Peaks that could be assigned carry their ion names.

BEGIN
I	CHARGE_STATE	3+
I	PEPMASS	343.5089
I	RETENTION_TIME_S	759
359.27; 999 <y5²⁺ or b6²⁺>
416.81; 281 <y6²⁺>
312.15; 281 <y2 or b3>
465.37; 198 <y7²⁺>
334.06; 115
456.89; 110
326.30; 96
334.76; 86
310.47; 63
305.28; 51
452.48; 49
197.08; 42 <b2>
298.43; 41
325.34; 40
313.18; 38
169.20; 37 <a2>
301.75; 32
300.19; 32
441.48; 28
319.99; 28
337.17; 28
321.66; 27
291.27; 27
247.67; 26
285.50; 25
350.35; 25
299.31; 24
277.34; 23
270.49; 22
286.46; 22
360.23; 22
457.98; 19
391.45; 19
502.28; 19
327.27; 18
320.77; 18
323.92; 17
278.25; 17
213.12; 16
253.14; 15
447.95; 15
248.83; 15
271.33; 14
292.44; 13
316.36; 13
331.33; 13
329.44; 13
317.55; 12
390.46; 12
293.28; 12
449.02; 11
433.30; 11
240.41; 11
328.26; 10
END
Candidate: VPDELYHR [likely, 70%]
Precursor neutral mass: 1027.505 Da

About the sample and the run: The material is from Bacillus subtilis subsp. subtilis str. 168. The sample: strain: 168 trp+; material: cells (intracellular proteins); extract: Lys-C digest; method: LTQ Orbitrap Elite, CID. Tandem mass spectra were obtained by CID. MS2 resolution: low (0.5 m/z tolerance).